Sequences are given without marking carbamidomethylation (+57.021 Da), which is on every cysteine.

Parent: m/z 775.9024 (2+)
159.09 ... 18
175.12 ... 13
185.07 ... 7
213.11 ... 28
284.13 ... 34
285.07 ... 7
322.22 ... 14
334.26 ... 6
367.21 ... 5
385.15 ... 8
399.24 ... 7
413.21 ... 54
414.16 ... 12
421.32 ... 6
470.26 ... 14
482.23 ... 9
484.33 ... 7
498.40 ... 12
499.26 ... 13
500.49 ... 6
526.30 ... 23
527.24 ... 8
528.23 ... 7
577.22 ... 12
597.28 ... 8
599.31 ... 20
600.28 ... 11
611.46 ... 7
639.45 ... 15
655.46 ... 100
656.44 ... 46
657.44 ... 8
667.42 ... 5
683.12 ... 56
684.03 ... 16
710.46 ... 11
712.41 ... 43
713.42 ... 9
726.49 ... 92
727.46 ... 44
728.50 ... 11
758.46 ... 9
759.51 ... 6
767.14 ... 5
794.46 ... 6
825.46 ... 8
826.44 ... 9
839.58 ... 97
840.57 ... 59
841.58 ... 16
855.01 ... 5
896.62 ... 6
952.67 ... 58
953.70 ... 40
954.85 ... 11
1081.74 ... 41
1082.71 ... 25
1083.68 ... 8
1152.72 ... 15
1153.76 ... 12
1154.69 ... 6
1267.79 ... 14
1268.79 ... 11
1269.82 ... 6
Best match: DAPDAEILAPHVFR
ID confidence: 0.99
Modifications: none
Molecular formula: C70H107N19O21
Theoretical neutral mass: 1549.7889 Da
Precursor error: +0.9 ppm
Share of listed intensity explained: 71%
Bonds covered: 11 of 13
Protein: Myosin E (TGME49_239560, A0A125YIV9)
Protein positions: 165-178
Measured neutral mass: 1549.790 Da
Annotated peaks:
159.09 ... 18 = a2
175.12 ... 13 = y1
185.07 ... 7 = n/a
213.11 ... 28 = n/a
284.13 ... 34 = b3
285.07 ... 7 = n/a
322.22 ... 14 = y2
334.26 ... 6 = n/a
367.21 ... 5 = n/a
385.15 ... 8 = n/a
399.24 ... 7 = b4
413.21 ... 54 = n/a
414.16 ... 12 = n/a
421.32 ... 6 = y3
470.26 ... 14 = b5
482.23 ... 9 = n/a
484.33 ... 7 = n/a
498.40 ... 12 = n/a
499.26 ... 13 = n/a
500.49 ... 6 = n/a
526.30 ... 23 = n/a
527.24 ... 8 = n/a
528.23 ... 7 = n/a
577.22 ... 12 = y10++
597.28 ... 8 = n/a
599.31 ... 20 = b6
600.28 ... 11 = b6 M+1
611.46 ... 7 = n/a
639.45 ... 15 = n/a
655.46 ... 100 = y5
656.44 ... 46 = y5 M+1
657.44 ... 8 = n/a
667.42 ... 5 = n/a
683.12 ... 56 = y12++
684.03 ... 16 = n/a
710.46 ... 11 = n/a
712.41 ... 43 = b7
713.42 ... 9 = b7 M+1
726.49 ... 92 = y6
727.46 ... 44 = y6 M+1
728.50 ... 11 = n/a
758.46 ... 9 = n/a
759.51 ... 6 = n/a
767.14 ... 5 = precursor-H2O++
794.46 ... 6 = n/a
825.46 ... 8 = b8
826.44 ... 9 = n/a
839.58 ... 97 = y7
840.57 ... 59 = y7 M+1
841.58 ... 16 = n/a
855.01 ... 5 = n/a
896.62 ... 6 = b9
952.67 ... 58 = y8
953.70 ... 40 = y8 M+1
954.85 ... 11 = n/a
1081.74 ... 41 = y9
1082.71 ... 25 = y9 M+1
1083.68 ... 8 = n/a
1152.72 ... 15 = y10
1153.76 ... 12 = y10 M+1
1154.69 ... 6 = n/a
1267.79 ... 14 = y11
1268.79 ... 11 = y11 M+1
1269.82 ... 6 = n/a

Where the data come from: The sample analysed here came from Toxoplasma gondii. Digestion of the proteins employed trypsin. Data were collected on Orbitrap Eclipse. Expect fragment mass errors of up to 0.5 m/z.